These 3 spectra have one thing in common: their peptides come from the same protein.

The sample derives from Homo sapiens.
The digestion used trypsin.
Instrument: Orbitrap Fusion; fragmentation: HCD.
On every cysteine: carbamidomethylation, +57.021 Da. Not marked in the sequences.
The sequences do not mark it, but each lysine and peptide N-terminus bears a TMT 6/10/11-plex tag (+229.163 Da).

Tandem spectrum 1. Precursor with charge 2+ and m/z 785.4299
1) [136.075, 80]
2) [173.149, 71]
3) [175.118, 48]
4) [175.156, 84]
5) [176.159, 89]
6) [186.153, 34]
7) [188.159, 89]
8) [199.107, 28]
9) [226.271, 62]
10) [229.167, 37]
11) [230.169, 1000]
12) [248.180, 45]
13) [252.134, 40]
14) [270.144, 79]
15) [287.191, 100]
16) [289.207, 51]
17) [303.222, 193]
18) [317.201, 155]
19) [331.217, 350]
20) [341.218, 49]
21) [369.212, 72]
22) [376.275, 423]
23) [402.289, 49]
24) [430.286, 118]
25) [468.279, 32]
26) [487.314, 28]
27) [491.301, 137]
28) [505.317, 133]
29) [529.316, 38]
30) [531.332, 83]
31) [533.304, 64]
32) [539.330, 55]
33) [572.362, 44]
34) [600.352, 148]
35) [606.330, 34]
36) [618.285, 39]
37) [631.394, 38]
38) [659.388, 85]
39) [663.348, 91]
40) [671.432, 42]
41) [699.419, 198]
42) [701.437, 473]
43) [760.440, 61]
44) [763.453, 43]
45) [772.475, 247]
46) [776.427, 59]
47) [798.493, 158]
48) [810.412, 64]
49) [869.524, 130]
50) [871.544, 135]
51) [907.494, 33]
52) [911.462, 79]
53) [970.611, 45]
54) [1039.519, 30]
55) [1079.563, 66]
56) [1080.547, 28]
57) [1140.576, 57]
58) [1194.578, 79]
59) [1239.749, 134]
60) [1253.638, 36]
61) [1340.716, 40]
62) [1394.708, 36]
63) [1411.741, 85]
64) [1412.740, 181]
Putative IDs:
1) SLTQTFGDDK (confident)
Peak assignments: 376.275 is y1 | 491.301 is y2 | 606.330 is y3 | 663.348 is y4 | 810.412 is y5 | 911.462 is y6 | 1039.519 is y7 | 1140.576 is y8 | 1253.638 is y9 | 317.201 is b1 | 430.286 is b2 | 531.332 is b3 | 659.388 is b4 | 760.440 is b5 | 907.494 is b6 | 1079.563 is b8 | 1194.578 is b9 | 289.207 is a1 | 402.289 is a2 | 631.394 is a4 | 776.427 is precursor-H2O++ | 230.169 is cleaved tag

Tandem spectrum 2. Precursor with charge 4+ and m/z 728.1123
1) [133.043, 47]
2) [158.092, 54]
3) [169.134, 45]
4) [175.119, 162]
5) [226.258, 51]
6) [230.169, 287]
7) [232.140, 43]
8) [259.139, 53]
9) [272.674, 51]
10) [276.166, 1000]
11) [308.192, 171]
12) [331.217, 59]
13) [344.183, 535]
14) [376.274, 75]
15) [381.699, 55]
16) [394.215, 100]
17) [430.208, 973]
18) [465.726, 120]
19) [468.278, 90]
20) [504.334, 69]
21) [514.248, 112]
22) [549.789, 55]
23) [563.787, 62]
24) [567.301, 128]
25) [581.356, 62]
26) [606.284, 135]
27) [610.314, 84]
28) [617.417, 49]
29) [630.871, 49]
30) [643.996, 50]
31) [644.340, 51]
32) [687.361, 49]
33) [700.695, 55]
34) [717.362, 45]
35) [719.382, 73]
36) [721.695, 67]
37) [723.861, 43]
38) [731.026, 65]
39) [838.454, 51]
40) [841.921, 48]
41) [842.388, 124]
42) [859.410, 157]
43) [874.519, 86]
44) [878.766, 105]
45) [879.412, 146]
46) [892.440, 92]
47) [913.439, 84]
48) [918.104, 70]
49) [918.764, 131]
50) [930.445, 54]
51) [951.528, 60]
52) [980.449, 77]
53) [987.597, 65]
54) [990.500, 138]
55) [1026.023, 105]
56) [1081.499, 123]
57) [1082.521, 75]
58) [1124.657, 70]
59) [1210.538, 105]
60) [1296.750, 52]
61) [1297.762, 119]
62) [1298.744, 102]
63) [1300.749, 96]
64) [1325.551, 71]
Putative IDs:
1) GREDGDAPVTKDETTCISQDTR (confident)
Peak assignments: 175.119 is y1 | 276.166 is y2 | 606.284 is y5 | 879.412 is y7 | 980.449 is y8 | 1081.499 is y9 | 1210.538 is y10 | 1325.551 is y11 | 841.921 is y12++ | 892.440 is y13++ | 990.500 is y15++ | 1026.023 is y16++ | 687.361 is b4 | 344.183 is b4++ | 859.410 is b6 | 430.208 is b6++ | 930.445 is b7 | 465.726 is b7++ | 514.248 is b8++ | 563.787 is b9++ | 567.301 is b12+++ | 610.314 is b13+++ | 643.996 is b14+++ | 731.026 is b16+++ | 878.766 is b20+++ | 158.092 is y1-NH3 | 259.139 is y2-NH3 | 842.388 is b6-NH3 | 723.861 is precursor-NH3++++ | 133.043 is immonium C(cam) | 230.169 is cleaved tag

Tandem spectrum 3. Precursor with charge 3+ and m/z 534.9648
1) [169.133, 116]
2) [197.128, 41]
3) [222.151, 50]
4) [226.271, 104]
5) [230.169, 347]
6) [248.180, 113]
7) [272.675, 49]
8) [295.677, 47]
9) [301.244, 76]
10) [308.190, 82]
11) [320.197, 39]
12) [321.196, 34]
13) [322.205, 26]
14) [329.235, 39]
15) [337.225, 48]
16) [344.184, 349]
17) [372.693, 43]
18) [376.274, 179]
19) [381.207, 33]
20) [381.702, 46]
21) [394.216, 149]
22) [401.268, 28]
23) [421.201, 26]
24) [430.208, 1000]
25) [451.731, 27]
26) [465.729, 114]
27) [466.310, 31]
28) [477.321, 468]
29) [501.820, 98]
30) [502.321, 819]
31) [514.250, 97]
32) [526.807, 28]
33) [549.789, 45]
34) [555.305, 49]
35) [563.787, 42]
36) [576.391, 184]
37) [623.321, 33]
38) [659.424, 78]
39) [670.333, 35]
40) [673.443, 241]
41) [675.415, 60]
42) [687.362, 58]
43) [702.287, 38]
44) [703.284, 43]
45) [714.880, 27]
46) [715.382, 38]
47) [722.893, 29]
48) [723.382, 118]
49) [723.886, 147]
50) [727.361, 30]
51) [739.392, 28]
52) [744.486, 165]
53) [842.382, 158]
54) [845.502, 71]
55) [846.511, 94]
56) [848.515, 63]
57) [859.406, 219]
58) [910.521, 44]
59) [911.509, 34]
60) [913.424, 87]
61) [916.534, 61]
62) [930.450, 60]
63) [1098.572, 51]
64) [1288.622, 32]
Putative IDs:
1) GREDGDAPVTK (confident)
Peak assignments: 376.274 is y1 | 477.321 is y2 | 576.391 is y3 | 673.443 is y4 | 337.225 is y4++ | 744.486 is y5 | 916.534 is y7 | 222.151 is b2++ | 687.362 is b4 | 344.184 is b4++ | 372.693 is b5++ | 859.406 is b6 | 430.208 is b6++ | 930.450 is b7 | 465.729 is b7++ | 514.250 is b8++ | 563.787 is b9++ | 555.305 is b3-NH3 | 670.333 is b4-NH3 | 727.361 is b5-NH3 | 842.382 is b6-NH3 | 421.201 is b6-H2O++ | 913.424 is b7-NH3 | 169.133 is internal PV-CO | 197.128 is internal PV | 230.169 is cleaved tag

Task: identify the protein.
DIS3-like exonuclease 2 (DIS3L2, Q8IYB7).

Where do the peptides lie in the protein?
GREDGDAPVTK (201-211), GREDGDAPVTKDETTCISQDTR (201-222), SLTQTFGDDK (643-652).

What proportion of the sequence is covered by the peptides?
32 of 885 residues (4%).